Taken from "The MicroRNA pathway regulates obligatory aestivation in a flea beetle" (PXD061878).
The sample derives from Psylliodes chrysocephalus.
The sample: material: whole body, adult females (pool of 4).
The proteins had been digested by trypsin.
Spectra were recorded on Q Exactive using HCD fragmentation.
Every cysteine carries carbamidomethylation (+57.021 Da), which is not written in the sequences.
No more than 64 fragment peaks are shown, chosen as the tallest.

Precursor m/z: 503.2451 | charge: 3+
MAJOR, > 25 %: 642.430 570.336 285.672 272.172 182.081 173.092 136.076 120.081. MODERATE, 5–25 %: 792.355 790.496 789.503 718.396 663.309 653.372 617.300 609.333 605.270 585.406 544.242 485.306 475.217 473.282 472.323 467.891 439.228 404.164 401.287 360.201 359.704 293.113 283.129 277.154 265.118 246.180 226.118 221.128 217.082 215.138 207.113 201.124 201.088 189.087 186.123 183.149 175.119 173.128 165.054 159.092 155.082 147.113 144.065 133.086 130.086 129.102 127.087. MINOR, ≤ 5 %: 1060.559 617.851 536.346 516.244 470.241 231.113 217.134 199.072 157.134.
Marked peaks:
120.081 → imm. F
127.087 → a2
155.082 → b2
175.119 → y1
272.172 → y2
470.241 → b5
516.244 → y4
617.300 → b6
663.309 → y5
792.355 → y6
Suggested sequence: GPPFAFVEFEDPR
Posterior probability: 0.99
Elemental formula: C72H98N16O20; Calculated mass: 1506.7143 Da; Explained intensity: 26%; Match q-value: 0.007; Measured neutral mass: 1506.713 Da; Residues the ladder does not order: G1-P2, P3-A5, E10-D11